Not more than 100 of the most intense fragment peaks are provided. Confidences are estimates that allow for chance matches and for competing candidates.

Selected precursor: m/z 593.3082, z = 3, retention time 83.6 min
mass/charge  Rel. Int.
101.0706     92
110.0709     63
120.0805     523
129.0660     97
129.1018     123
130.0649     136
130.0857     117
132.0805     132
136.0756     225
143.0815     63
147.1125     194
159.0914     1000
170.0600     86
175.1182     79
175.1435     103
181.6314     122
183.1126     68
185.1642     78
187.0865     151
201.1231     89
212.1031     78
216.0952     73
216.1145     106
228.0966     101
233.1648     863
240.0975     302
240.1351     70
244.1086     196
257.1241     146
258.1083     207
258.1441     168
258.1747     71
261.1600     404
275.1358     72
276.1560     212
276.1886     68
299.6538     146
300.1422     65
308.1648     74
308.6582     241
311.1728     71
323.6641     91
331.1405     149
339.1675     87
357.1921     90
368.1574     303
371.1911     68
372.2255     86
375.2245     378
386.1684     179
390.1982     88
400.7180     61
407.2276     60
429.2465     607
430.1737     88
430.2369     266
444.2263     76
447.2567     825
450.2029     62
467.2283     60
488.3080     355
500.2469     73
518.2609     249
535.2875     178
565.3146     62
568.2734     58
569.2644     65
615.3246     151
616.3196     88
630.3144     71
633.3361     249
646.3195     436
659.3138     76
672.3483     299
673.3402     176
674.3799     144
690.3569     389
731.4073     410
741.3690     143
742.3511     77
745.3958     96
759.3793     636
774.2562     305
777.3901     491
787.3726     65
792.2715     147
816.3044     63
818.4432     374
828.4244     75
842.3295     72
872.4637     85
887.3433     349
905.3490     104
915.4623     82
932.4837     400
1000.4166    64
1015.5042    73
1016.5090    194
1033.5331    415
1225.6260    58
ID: FIEQQVTNSGWIVEK
P(correct): 0.99
PTMs: none
Formula: C81H124N20O25
Calculated mass: 1776.9046 Da
Precursor error: -1.1 ppm
Bond coverage: 13 of 14
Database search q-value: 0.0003
Explained peaks: {"immonium Q": 101.0706, "immonium F": 120.0805, "y(1)-H2O": 129.1018, "y(1)-NH3": 130.0857, "y(1)": 147.1125, "immonium W": 159.0914, "internal-VT-H2O": 183.1126, "internal-VT": 201.1231, "internal-GW-CO": 216.1145, "a(2)": 233.1648, "internal-EQ-H2O": 240.0975, "internal-GW": 244.1086, "internal-QQ": 257.1241, "internal-EQ": 258.1083, "y(2)-H2O": 258.1441, "b(2)": 261.1600, "y(2)": 276.1560, "internal-SGW": 331.1405, "internal-GWI": 357.1921, "internal-EQQ-H2O": 368.1574, "internal-IEQ": 371.1911, "y(3)": 375.2245, "internal-EQQ": 386.1684, "b(3)": 390.1982, "y(7)-H2O++": 400.7180, "internal-SGWI": 444.2263, "y(4)": 488.3080, "b(4)-H2O": 500.2469, "b(4)": 518.2609, "b(5)": 646.3195, "y(5)": 674.3799, "y(6)": 731.4073, "b(6)": 745.3958, "y(13)++": 759.3793, "y(7)": 818.4432, "b(7)-H2O": 828.4244, "y(8)-NH3": 915.4623, "y(8)": 932.4837, "y(9)-NH3": 1016.5090, "y(9)": 1033.5331}

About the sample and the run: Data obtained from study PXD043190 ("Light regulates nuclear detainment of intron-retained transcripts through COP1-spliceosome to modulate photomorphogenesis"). The sample under study is from Arabidopsis thaliana. Proteins were digested with trypsin. The mass spectrometer used was Orbitrap Fusion, with HCD as the fragmentation method.